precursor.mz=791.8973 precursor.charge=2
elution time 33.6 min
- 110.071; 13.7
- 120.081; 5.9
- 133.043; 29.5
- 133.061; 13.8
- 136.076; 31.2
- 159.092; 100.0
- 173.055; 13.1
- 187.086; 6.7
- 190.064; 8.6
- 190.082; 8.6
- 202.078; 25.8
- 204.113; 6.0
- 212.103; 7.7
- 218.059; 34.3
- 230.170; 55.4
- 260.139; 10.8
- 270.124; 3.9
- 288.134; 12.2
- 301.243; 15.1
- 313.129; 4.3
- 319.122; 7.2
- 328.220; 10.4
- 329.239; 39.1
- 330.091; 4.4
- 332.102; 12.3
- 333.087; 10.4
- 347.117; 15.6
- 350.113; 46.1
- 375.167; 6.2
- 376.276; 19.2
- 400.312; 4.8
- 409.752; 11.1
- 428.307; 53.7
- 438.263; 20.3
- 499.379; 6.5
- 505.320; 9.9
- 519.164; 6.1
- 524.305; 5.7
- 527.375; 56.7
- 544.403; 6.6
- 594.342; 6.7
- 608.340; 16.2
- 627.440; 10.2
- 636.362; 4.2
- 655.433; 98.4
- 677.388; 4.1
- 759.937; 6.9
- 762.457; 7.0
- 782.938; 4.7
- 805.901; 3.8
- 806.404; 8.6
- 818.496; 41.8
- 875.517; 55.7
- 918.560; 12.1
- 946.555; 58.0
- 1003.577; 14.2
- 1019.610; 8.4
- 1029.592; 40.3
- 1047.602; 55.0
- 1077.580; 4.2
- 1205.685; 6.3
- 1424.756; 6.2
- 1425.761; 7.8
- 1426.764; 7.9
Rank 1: [TMT6plex]-VVVQYGATWC[Carbamidomethyl]GN
ID confidence: near certain, 99%
Formula: C68[13C]4H108N17[15N]O20S
Monoisotopic mass: 1581.7813 Da
Precursor mass error: -0.8 ppm
Bond coverage: 11 of 11
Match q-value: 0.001
Observed mass: 1581.780 Da
Peptide ends: one end was not made by the enzyme
Order taken from the database: none
Annotation: {"y1": 133.061, "y2": 190.082, "y3": 350.113, "b1": 329.239, "b2": 428.307, "b3": 527.375, "b4": 655.433, "b5": 818.496, "b6": 875.517, "b7": 946.555, "b8": 1047.602, "y2-NH3": 173.055, "y3-H2O": 332.102, "y3-NH3": 333.087, "y4-NH3": 519.164, "b8-H2O": 1029.592, "a1": 301.243, "a2": 400.312, "a3": 499.379, "a4": 627.440, "a7": 918.560, "a8": 1019.610, "int(C[Carbamidomethyl]G-CO)": 190.064, "int(C[Carbamidomethyl]G)": 218.059, "int(TW-CO)": 260.139, "int(TW-H2O)": 270.124, "int(TW)": 288.134, "int(WC[Carbamidomethyl]-CO)": 319.122, "int(WC[Carbamidomethyl])": 347.117, "imm(C(cam))": 133.043, "imm(Y)": 136.076, "imm(W)": 159.092, "whole tag": 230.170}

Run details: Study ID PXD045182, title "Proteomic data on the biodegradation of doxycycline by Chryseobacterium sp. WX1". The sample was prepared from Chryseobacterium sp. P567. Cleavage enzyme: trypsin. Instrument and fragmentation method: Orbitrap Exploris 480, HCD.